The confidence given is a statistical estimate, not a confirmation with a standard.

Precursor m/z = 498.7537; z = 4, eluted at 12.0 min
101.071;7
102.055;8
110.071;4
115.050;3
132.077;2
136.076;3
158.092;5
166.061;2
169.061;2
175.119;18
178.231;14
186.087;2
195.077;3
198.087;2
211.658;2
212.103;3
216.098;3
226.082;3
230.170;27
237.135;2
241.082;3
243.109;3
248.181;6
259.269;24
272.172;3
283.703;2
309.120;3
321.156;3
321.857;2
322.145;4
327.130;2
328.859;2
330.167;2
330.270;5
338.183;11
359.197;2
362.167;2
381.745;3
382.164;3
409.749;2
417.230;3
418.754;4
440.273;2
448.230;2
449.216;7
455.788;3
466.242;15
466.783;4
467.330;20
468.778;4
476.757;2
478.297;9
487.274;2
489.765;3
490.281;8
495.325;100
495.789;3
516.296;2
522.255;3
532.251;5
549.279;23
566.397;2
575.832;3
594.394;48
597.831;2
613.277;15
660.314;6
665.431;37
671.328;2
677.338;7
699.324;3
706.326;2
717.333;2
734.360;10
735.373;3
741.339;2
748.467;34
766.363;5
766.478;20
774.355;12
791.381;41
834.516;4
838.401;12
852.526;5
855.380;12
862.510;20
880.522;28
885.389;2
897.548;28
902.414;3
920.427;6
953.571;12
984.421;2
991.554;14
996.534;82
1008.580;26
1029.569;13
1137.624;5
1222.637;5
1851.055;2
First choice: K(tmt)HVATNQEGGQM(ox)QYR
Estimated confidence: 0.99
Calculated monoisotopic mass: 1990.9846 Da | Share of listed intensity explained: 64% | Cleavages seen: 13 of 14 | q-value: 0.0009 | Species: Bacillus subtilis
Explained peaks:
m/z 495.325: b2
m/z 594.394: b3
m/z 791.381: y7-CH4SO
m/z 665.431: b4
m/z 748.467: b5-H2O
m/z 880.522: b6
m/z 230.170: intact tag
m/z 1008.580: b7
m/z 549.279: y4-CH4SO
m/z 766.478: b5
m/z 862.510: b6-H2O
m/z 467.330: a2
m/z 175.119: y1
m/z 613.277: y4
m/z 466.242: y3
m/z 991.554: b7-NH3
m/z 855.380: y7
m/z 338.183: y2
m/z 734.360: y6-CH4SO
m/z 478.297: b2-NH3
m/z 102.055: immonium E
m/z 449.216: y3-NH3
m/z 677.338: y5-CH4SO
m/z 101.071: immonium Q
m/z 920.427: y8-CH4SO
m/z 330.270: a1
m/z 1137.624: b8
m/z 852.526: a6
m/z 158.092: y1-NH3
m/z 110.071: immonium H
m/z 136.076: immonium Y
m/z 321.156: y2-NH3
m/z 115.050: int(GG)
m/z 243.109: int(NQ)
m/z 216.098: int(TN)
m/z 495.789: b7-H2O^2+
m/z 198.087: int(TN-H2O)
m/z 186.087: int(GQ)
m/z 597.831: b9^2+
m/z 566.397: a3
m/z 448.230: y3-H2O
m/z 984.421: y8
m/z 237.135: int(HV)
m/z 741.339: y5

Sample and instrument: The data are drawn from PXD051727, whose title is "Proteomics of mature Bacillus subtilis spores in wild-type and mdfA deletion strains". The sample comes from Bacillus subtilis PY79. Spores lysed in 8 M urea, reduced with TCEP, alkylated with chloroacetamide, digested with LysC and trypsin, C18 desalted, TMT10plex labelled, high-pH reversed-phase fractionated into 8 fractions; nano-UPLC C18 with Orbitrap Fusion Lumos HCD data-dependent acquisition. Sample details: strain: PY79; material: mature spores; extract: high pH reversed-phase peptide fraction; fraction: 2. Peptides were generated by digestion with trypsin.